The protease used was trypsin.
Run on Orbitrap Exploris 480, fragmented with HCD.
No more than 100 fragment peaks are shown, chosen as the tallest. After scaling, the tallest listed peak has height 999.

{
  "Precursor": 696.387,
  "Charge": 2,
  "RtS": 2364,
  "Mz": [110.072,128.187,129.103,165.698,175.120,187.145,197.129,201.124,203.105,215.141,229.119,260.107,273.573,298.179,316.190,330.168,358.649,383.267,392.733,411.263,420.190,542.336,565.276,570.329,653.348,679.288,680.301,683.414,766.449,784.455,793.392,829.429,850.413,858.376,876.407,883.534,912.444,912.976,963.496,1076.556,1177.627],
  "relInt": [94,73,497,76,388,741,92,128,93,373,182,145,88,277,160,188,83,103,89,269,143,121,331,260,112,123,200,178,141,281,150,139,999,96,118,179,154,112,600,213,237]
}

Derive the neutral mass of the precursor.
Mass (neutral) 1390.759 Da, computed as (m/z − 1.00728) × 2.

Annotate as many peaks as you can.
{"y1": 175.120, "y5": 565.276, "y6": 680.301, "y7": 793.392, "y8": 850.413, "y9": 963.496, "y11": 1177.627, "b2": 215.141, "b3": 316.190, "b2-H2O": 197.129, "b3-H2O": 298.179, "b4-H2O": 411.263, "a2": 187.145, "int LD-CO": 201.124, "int LD": 229.119}

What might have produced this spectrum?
{"TLTLLGLDGFADR": "99%"}